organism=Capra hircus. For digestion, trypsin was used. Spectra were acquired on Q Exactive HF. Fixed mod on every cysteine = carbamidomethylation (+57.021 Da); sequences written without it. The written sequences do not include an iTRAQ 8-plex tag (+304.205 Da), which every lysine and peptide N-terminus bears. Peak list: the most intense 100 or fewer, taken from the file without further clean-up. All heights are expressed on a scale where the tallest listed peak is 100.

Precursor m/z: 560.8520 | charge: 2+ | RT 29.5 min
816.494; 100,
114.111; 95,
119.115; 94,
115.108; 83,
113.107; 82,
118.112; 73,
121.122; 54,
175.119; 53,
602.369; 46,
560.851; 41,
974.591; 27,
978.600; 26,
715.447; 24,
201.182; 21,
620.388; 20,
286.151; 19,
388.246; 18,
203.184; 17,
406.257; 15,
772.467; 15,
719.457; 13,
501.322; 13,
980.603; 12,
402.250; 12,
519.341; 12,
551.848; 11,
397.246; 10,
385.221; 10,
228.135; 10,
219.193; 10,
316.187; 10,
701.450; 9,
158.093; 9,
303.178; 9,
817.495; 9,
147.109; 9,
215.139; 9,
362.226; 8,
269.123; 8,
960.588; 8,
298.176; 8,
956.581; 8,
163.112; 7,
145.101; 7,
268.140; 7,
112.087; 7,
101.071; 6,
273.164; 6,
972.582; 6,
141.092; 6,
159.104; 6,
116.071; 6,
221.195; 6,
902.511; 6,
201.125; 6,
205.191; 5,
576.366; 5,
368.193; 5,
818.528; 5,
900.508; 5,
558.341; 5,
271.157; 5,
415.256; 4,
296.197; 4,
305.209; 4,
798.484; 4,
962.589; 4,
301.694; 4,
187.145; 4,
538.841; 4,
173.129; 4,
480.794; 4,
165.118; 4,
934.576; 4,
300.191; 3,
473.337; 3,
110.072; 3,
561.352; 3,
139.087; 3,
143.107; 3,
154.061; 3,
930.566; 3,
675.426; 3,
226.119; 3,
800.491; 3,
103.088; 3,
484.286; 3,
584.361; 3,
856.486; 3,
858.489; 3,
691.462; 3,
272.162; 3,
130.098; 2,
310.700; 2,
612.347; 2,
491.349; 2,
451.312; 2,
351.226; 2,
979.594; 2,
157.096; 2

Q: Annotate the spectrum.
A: 175.119 is y1 +R, 303.178 is y2 +Q, 402.250 is y3 +V, 501.322 is y4 +V, 602.369 is y5 +T, 715.447 is y6 +I, 406.257 is b1 +T, 519.341 is b2 +I, 620.388 is b3 +T, 719.457 is b4 +V, 818.528 is b5 +V, 158.093 is y1-NH3, 286.151 is y2-NH3, 385.221 is y3-NH3, 484.286 is y4-NH3, 584.361 is y5-H2O, 701.450 is b4-H2O, 491.349 is a2, 691.462 is a4, 551.848 is precursor-H2O^2, 560.851 is precursor^2, 300.191 is internal TVV, 101.071 is Imm-Q, 112.087 is Imm-R-NH3, 113.107 is tag reporter, 114.111 is tag reporter, 115.108 is tag reporter, 118.112 is tag reporter, 119.115 is tag reporter, 121.122 is tag reporter, 561.352 is precursor^2 isotope

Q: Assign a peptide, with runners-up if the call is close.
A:
1. TITVVQR, very high, 99%